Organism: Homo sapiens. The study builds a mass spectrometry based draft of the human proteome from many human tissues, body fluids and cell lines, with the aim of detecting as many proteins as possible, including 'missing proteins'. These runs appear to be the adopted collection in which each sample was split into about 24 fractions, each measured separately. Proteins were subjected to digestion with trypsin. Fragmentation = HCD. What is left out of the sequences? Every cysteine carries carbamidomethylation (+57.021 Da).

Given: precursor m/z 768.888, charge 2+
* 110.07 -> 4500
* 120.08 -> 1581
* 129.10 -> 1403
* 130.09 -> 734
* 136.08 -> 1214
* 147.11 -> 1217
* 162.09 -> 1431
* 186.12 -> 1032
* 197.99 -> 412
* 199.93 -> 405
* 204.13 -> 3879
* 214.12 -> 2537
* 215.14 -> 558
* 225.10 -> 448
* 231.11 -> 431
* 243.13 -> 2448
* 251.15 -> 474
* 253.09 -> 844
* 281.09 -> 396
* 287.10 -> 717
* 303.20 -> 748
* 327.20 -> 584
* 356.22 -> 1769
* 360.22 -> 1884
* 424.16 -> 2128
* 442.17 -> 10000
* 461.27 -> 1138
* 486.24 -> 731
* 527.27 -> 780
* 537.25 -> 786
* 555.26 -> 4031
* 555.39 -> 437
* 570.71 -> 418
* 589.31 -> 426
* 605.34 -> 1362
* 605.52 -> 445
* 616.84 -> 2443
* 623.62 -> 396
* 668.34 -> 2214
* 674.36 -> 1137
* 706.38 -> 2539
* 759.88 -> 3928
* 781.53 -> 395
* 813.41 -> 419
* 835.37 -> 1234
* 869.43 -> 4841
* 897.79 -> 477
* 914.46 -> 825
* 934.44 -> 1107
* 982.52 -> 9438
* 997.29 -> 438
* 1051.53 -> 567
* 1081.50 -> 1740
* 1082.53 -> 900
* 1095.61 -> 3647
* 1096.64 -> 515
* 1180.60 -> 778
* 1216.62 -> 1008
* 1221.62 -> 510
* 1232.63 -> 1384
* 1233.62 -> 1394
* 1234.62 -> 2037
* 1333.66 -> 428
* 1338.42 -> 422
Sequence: [Acetyl]-FDHILYTGSTGVGK
Estimated confidence: very strong, 99%
PTMs: acetylation on the N-terminus
Molecular formula: C70H105N17O22
Share of listed intensity explained: 74%
Bonds covered: 11 of 13
Measured neutral mass: 1535.761 Da
Stretches of unproven order: F1-D2, G8-S9
Peak labels:
147.11,y1 +K
204.13,y2 +G
303.20,y3 +V
360.22,y4 +G
461.27,y5 +T
605.34,y7 +GS
706.38,y8 +T
869.43,y9 +Y
982.52,y10 +L
1095.61,y11 +I
616.84,y12^2 +H
442.17,b3 +[Acetyl]-FDH
555.26,b4 +I
668.34,b5 +L
1333.66,b12
129.10,y1-H2O
130.09,y1-NH3
186.12,y2-H2O
287.10,b2-H2O
424.16,b3-H2O
537.25,b4-H2O
813.41,b6-H2O
486.24,b8-H2O^2
162.09,a1
759.88,prec-H2O^2
214.12,internal GVG
225.10,internal DH-CO
251.15,internal HI
253.09,internal DH
110.07,immonium H
120.08,immonium F
136.08,immonium Y